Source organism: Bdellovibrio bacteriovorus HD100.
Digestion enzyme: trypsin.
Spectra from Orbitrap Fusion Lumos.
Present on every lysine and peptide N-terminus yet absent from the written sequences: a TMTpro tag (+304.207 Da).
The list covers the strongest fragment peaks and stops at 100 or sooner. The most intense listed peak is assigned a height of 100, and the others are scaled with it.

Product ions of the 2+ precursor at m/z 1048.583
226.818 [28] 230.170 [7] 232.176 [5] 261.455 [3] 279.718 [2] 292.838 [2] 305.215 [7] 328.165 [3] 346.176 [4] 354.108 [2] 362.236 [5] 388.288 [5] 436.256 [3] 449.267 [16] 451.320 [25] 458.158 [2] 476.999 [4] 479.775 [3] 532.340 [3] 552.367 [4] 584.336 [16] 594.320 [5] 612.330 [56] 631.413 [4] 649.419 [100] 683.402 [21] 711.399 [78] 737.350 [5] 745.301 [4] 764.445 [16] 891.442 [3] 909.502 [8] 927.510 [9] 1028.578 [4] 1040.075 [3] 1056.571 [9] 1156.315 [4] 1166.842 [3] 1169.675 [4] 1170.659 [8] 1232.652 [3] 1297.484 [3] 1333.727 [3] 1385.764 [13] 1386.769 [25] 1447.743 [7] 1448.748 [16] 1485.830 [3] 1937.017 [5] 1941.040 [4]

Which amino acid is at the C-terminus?
Lysine (K)

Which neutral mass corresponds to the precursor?
Evaluating 2 × (m/z − 1.00728) gives 2095.151 Da.

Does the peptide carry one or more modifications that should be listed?
The answer is no.

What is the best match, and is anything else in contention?
GSYVPTFIYDPTK, probability 0.99

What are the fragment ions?
305.215 -> cleaved tag; 328.165 -> PTF-H2O internal; 346.176 -> PTF internal; 362.236 -> b1; 449.267 -> b2; 451.320 -> y1; 552.367 -> y2; 584.336 -> a3; 594.320 -> b3-H2O; 612.330 -> b3; 631.413 -> y3-H2O; 649.419 -> y3; 683.402 -> a4; 711.399 -> b4; 737.350 -> PTFIYD internal; 764.445 -> y4; 909.502 -> b6; 927.510 -> y5; 1028.578 -> a7; 1040.075 -> precursor-NH3^2; 1056.571 -> b7; 1385.764 -> y9; 1447.743 -> b10

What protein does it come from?
Uncharacterized protein (Bd2483, Q6MKC1), residues 176 to 188.

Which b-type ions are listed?
b1, b2, b3, b4, b6, b7 and b10.

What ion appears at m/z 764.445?
Identity of m/z 764.445: y4 - the last 4 residues (DPTK), charge 1+.

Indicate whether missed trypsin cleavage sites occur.
No site was missed.